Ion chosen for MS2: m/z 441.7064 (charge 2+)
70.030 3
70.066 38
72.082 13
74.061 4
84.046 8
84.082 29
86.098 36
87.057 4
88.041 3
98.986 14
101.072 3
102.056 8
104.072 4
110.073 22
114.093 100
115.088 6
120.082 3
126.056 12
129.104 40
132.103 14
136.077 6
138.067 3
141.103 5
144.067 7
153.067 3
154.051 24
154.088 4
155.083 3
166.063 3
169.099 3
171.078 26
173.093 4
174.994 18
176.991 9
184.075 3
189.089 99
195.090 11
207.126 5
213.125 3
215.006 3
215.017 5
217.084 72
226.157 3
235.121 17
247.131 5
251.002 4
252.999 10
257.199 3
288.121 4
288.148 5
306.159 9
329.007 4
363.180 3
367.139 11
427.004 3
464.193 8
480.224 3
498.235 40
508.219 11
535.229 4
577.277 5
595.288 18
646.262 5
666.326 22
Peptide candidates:
1) SEAPHGGDL (99%)
Modifications: none
Molecular formula: C36H55N11O15
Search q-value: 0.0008
Protein: Zinc finger protein 142 (ZNF142, P52746)
Protein positions: 671-679
Organism: Homo sapiens
Precursor neutral mass: 881.398 Da
Order taken from the database: S1-E2, H5-G7
Interpreted peaks: [(70.07, "imm(P)"), (84.05, "imm(E-18)"), (86.10, "imm(L/I)"), (88.04, "imm(D)"), (102.06, "imm(E)"), (110.07, "imm(H)"), (114.09, "y1-18"), (132.10, "y1"), (141.10, "internal AP-28"), (169.10, "internal AP"), (189.09, "a2"), (195.09, "internal HG"), (207.13, "internal PH-28"), (217.08, "b2"), (235.12, "internal PH"), (247.13, "y2"), (288.12, "b3"), (306.16, "internal APH"), (363.18, "internal APHG"), (367.14, "internal HGGD"), (464.19, "internal PHGGD"), (480.22, "y5-18"), (498.24, "y5"), (577.28, "y6-18"), (595.29, "y6"), (666.33, "y7")]

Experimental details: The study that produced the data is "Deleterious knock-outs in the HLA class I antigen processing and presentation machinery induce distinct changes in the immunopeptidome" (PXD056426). Sample from Homo sapiens. Sample conditions: strain: HAP1; material: cultured cells; extract: HLA class I immunopeptides (W6/32 immunoprecipitation). Keep in mind that nobody digested this sample with a protease before measuring it. Mass spectrometer Q Exactive HF, fragmentation HCD.